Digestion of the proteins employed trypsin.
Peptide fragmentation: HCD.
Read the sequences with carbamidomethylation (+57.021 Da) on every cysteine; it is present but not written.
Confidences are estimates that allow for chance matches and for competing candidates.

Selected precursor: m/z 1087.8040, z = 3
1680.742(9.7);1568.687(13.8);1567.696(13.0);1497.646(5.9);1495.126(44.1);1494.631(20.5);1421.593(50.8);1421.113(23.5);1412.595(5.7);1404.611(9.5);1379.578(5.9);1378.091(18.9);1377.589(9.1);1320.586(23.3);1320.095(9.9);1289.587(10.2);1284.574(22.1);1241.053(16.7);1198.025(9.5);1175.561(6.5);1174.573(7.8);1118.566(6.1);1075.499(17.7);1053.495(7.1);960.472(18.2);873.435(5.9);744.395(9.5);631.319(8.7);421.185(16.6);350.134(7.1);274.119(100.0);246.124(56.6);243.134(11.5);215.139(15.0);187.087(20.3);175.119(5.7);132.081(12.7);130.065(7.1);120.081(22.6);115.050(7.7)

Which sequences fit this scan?
SWFSDASSCESLSHIYDDVDSELNEAAAR [0.99]

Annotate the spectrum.
- 274.119: b2
- 246.124: a2
- 1495.126: y27++ iso1
- 1421.113: y26++
- 1320.586: y24++ iso1
- 120.081: immonium F
- 1284.574: y23++
- 1494.631: y27++
- 1378.091: y25++ iso1
- 960.472: y9
- 1075.499: y10
- 1241.053: y22++
- 421.185: b3
- 215.139: internal-EL-CO
- 1568.687: y14 iso1
- 1567.696: y14
- 243.134: internal-EL
- 1289.587: y12
- 1320.095: y24++
- 1680.742: y15
- 1404.611: y13
- 744.395: y7
- 1377.589: y25++
- 631.319: y6
- 1174.573: y11
- 350.134: internal-FSD
- 873.435: y8
- 175.119: y1
- 1412.595: y26-NH3++

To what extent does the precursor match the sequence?
Theory gives m/z 1087.8020; the error is then +1.9 ppm.

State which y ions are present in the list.
y1, y6, y7, y8, y9, y10, y11, y12, y13, y14, y15, y22, y23, y24, y25, y26 and y27.

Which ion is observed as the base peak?
m/z 274.119 corresponds to b2, i.e. the first 2 residues (SW), charge 1+.